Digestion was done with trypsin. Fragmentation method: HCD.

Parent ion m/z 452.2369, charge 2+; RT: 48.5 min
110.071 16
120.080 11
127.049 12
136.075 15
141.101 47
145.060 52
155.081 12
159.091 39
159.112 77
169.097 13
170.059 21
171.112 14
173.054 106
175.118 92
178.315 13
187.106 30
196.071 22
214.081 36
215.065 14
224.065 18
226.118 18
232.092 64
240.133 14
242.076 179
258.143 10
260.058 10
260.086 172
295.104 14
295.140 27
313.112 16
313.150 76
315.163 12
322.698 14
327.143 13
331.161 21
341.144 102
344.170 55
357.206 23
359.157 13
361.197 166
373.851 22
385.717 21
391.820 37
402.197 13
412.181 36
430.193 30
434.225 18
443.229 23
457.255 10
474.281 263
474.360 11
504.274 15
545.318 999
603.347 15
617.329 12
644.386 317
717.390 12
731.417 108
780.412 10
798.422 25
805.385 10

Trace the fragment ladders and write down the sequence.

Precursor neutral mass is 902.459 Da (m/z 452.2369, charge state 2+).

y ions, from the C-terminus, starting at water plus a proton (19.018):
y1 175.118: +156.100 = R
y2 361.197: +186.079 = W
y3 474.281: +113.084 = L/I
y4 545.318: +71.037 = A
y5 644.386: +99.068 = V
y6 731.417: +87.031 = S
Spacing between the final y ion and MH+: 172.05 = maybe D + G; order not shown

b series (read from the N-terminus; start 1.007, a proton):
b2 173.054: +172.047 = maybe D + G; order not shown
b3 260.086: +87.032 = S
b4 359.157: +99.071 = V
b5 430.193: +71.036 = A
Delta (MH+ - H2O - last b): 455.26 = an unresolved gap

Reading, N- to C-terminus: [gap 172.047]SVALWR (unresolved stretches are given as masses). Read L as L or I.

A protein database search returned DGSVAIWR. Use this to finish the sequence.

The gap of 172.047 is DG, calculated 172.048.
The whole peptide comes to 902.461 Da, against 902.459 measured.

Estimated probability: 99%
Marked peaks: 545.318 y4, 644.386 y5, 474.281 y3, 242.076 b3-H2O, 260.086 b3, 361.197 y2, 731.417 y6, 173.054 b2, 341.144 b4-H2O, 175.118 y1, 159.112 int SV-CO, 232.092 a3, 344.170 y2-NH3, 145.060 a2, 159.091 imm(W), 412.181 b5-H2O, 430.193 b5, 187.106 int SV, 357.206 y6-H2O²⁺, 443.229 parent-H2O²⁺, 331.161 a4, 385.717 y7-H2O²⁺, 322.698 y5²⁺, 240.133 int SVA-H2O, 171.112 int VA, 402.197 a5, 359.157 b4, 169.097 int SV-H2O, 315.163 int GSVA, 457.255 y3-NH3, 258.143 int SVA